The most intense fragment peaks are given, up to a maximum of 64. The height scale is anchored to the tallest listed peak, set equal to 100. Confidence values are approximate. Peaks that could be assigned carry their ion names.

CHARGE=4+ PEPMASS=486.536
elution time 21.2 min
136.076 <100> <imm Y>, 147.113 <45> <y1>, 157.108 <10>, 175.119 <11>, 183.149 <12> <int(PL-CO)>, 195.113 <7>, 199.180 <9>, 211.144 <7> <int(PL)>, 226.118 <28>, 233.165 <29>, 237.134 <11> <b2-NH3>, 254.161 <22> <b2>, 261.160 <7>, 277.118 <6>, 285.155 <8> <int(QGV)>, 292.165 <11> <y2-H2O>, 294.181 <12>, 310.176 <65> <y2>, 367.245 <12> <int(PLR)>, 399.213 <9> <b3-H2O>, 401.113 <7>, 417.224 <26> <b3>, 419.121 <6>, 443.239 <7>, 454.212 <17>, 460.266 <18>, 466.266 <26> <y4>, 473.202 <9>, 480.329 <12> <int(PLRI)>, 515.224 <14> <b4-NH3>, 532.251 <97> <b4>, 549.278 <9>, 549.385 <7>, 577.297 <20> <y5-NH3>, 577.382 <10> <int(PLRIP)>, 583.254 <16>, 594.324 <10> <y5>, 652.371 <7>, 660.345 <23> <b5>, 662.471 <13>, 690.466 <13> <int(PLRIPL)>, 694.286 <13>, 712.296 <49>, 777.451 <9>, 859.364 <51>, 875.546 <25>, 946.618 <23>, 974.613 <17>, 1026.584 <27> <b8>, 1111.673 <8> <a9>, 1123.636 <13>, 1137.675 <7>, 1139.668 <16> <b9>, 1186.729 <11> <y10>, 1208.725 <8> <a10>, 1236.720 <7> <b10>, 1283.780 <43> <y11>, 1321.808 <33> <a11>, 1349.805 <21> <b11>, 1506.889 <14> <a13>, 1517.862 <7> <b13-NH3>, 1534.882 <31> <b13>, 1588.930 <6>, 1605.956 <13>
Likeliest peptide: RPYDKPLRIPLQGVYK
Estimated probability: 99%
Modifications: none
Cleavages seen: 13 of 15
Protein's organism: Plasmodium falciparum
Measured neutral mass: 1942.115 Da

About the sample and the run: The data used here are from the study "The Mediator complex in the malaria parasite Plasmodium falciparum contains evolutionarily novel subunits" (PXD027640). The sample was taken from Plasmodium falciparum 3D7. The study asks whether Plasmodium falciparum has a Mediator complex. It identifies interaction partners of the conserved Mediator subunit PfMed31 by co-immunoprecipitation of HA-tagged PfMed31 from parasites, followed by mass spectrometry. Only one pull-down run is deposited. Conditions of this sample: strain: 3D7; genotype: PfMed31 HA-tagged; treatment: bait: PfMed31-HA. Proteins were subjected to digestion with trypsin. MS instrument: Q Exactive.